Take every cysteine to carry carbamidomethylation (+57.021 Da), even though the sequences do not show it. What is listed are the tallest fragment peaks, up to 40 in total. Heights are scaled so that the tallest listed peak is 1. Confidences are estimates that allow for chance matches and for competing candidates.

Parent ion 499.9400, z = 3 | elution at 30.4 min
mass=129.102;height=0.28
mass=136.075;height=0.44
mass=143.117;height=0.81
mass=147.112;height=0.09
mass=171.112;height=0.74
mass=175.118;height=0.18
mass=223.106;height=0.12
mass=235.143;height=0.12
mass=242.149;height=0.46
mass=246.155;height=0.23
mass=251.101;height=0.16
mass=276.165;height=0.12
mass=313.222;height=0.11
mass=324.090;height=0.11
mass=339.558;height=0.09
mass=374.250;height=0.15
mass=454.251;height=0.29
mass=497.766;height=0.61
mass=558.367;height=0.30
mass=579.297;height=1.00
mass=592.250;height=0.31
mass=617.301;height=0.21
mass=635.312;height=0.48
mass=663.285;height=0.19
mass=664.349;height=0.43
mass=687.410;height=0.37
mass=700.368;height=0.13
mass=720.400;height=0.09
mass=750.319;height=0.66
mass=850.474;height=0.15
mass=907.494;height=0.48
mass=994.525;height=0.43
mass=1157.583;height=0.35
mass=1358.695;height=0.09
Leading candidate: VAAVYSGYEALKAR (high, 99%)
Theoretical neutral mass: 1496.7987 Da
Explained intensity: 72%
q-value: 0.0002
Precursor neutral mass: 1496.798 Da
Residues the ladder does not order: V1-A2, A10-L11
Assignments:
136.08,Imm-Y
143.12,a2
171.11,b2
175.12,y1
223.11,int. YS-CO
242.15,b3
246.16,y2
251.10,int. YS
313.22,int. ALK
374.25,y3
454.25,y8(2+)
497.77,y9(2+)
558.37,y5
579.30,y10(2+)
664.35,y12(2+)
687.41,y6
850.47,y7
907.49,y8
994.53,y9
1157.58,y10

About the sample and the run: In terms of species, the sample is from Mycolicibacterium smegmatis. Sample details: material: cells; genotype: CarD-FLAG; treatment: anhydrotetracycline induction; dose: 1 ng/mL anhydrotetracycline; time: exponential phase (6 h); medium: Middlebrook 7H9 with 0.2% glycerol and 0.05% Tween 80; extract: anti-FLAG immunoprecipitation eluate. The proteins were cleaved with trypsin. Mass spectrometer Orbitrap Fusion Lumos, fragmentation HCD.